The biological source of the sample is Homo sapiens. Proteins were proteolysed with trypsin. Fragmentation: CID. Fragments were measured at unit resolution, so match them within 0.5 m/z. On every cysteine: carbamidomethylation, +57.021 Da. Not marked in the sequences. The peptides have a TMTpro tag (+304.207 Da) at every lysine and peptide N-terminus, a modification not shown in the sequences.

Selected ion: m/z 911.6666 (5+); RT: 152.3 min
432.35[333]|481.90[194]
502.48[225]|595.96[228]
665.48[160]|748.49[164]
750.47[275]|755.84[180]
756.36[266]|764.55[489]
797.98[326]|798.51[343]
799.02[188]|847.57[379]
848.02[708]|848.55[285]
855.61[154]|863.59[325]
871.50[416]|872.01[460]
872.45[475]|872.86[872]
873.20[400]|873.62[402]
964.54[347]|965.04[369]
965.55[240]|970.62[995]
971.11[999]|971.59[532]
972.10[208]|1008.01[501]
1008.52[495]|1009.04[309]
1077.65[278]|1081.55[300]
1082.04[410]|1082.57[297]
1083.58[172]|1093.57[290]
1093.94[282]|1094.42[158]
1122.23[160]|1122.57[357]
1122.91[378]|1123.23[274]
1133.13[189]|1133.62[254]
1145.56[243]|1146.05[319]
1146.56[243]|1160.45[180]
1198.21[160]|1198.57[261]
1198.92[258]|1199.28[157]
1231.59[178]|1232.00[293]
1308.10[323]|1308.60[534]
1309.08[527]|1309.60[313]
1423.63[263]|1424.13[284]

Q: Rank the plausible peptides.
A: {"VTCVVVDISKDDPEVQFSWFVDDVEVHTAQTQPR": 0.99}

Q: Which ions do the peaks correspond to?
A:
mz,ion
481.90,b6^2
595.96,b8^2
665.48,b3
748.49,y13^2
764.55,b4
797.98,y14^2
855.61,b10^2
863.59,b5
871.50,y15^2
872.45,y22^3
964.54,y16^2
970.62,b12^2
1008.01,y17^2
1077.65,b7
1081.55,y18^2
1093.57,y25^3
1122.57,y26^3
1133.13,b15^2
1146.05,y19^2
1198.57,y28^3
1231.59,y29^3
1308.60,y22^2
1423.63,y24^2

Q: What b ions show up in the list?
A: b3, b4, b5, b6, b7, b8, b10, b12 and b15.